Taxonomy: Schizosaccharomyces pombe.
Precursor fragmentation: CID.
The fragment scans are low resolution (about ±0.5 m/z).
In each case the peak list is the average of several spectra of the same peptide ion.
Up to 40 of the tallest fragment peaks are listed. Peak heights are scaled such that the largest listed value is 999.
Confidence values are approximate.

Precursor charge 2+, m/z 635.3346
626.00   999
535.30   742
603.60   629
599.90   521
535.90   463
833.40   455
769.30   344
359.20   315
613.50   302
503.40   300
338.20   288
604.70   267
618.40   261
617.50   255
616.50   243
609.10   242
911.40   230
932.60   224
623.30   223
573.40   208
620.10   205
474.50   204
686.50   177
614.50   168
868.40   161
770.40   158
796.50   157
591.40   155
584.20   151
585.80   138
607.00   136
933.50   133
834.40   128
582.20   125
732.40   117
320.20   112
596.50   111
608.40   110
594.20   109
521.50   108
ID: AEHVM[+15.9949]LVDLAR - 0.99
Molecular formula: C54H92N16O17S | Monoisotopic mass: 1268.6547 Da | Bond coverage: 8 of 10 | Taxon: Schizosaccharomyces pombe
Ions assigned: 626.00 = p-18^2 | 535.30 = y9^2 | 599.90 = y10^2 | 833.40 = y7 | 359.20 = y3 | 338.20 = b3 | 911.40 = b8 | 932.60 = y8 | 573.40 = y5 | 474.50 = y4 | 686.50 = y6 | 796.50 = b7 | 584.20 = b5 | 933.50 = y8 13C | 834.40 = y7 13C | 320.20 = b3-18